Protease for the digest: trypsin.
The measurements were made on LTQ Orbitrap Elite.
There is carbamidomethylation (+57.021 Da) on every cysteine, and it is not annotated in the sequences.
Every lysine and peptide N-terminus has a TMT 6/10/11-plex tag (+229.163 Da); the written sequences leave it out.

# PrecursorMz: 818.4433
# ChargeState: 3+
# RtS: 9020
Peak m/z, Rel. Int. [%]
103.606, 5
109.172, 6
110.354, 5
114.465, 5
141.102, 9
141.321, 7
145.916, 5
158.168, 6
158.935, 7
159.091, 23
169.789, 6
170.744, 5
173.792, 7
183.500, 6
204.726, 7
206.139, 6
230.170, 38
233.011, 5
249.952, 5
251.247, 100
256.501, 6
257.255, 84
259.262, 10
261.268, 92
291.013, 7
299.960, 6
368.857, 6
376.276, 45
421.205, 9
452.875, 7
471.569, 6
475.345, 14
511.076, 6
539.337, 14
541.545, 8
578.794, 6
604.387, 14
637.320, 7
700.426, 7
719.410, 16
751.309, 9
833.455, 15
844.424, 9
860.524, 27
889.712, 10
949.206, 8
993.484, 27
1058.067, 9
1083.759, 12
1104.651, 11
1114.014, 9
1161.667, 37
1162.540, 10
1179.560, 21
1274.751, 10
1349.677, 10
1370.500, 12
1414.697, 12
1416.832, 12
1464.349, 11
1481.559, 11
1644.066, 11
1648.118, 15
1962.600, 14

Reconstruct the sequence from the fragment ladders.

Precursor: m/z 818.4433; charge: 3+; neutral mass: 2452.308 Da.

Take water plus a proton (19.018) as the start and read the y series from the C-terminus:
y1 376.276: +357.258 = K(+229.16)
y2 475.345: +99.069 = V
y3 604.387: +129.042 = E
y4 719.410: +115.023 = D
y5 833.455: +114.045 = N
y6 993.484: +160.029 = C(+57.02)
y7 1179.560: +186.076 = W
y9 1349.677: +170.117 = a gap that could be A + V, or G + L/I
Going from the last y ion to the whole peptide (MH+): 1103.64 = a gap (residues unknown)

The b ladder begins at 1.007 (a proton) and is read from the N-terminus:
b ion 860.524: +859.517 = a gap (residues unknown)
b ion 1104.651: +244.127 = a gap that could be F + P, or L/I + M
b ion 1161.667: +57.016 = G
b ion 1274.751: +113.084 = L/I

These singly charged ions give only part of the sequence: <859.517><244.127>GLWCNDEVK. Leu and Ile weigh the same, so both are written L.

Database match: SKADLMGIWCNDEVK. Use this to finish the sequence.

[+229.1629]-SK[+229.1629]AD accounts for the 859.517 gap (calc. 859.517).
LM accounts for the 244.127 gap (calc. 244.125).
Peptide mass: 2452.306 Da (calculated).

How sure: confident
Peak annotations: 376.276 -> y1, 230.170 -> cleaved tag, 1161.667 -> b7, 860.524 -> b4, 993.484 -> y6, 159.091 -> imm W, 1179.560 -> y7, 719.410 -> y4, 833.455 -> y5, 604.387 -> y3, 475.345 -> y2, 1104.651 -> b6, 1274.751 -> b8, 1349.677 -> y9, 1162.540 -> y7-NH3